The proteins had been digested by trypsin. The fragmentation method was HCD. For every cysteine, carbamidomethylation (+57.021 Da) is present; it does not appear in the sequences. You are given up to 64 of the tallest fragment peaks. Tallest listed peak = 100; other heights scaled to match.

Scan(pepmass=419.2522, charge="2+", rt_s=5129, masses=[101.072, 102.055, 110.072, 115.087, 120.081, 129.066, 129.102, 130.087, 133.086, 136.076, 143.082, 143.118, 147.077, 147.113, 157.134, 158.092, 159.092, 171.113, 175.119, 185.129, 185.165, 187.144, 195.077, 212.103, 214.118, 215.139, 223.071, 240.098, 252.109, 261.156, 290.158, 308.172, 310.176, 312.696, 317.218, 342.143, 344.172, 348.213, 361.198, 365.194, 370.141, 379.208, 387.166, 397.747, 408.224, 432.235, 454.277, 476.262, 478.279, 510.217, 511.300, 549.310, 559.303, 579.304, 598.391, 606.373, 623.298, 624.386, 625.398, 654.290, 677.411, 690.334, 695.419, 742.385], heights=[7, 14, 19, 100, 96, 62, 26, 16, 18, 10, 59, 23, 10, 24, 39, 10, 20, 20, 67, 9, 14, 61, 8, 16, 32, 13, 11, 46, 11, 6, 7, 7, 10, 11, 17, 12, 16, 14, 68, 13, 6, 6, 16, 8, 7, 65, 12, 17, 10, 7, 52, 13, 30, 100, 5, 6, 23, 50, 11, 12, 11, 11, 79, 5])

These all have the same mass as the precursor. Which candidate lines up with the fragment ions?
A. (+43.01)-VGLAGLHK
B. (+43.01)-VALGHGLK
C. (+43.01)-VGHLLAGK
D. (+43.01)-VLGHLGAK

(+43.01)-VALGHGLK, choice B.

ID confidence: 99%
Fragment assignments: y1 147.11, y3 317.22, y4 454.28, y5 511.30, y6 624.39, y6^2+ 312.70, y7 695.42, y7^2+ 348.21, b1 143.08, b2 214.12, y1-H2O 129.10, y1-NH3 130.09, a1 115.09, internal-GHG 252.11, internal-LGH 308.17, internal-LGHG 365.19, internal-ALGH 379.21, H immonium 110.07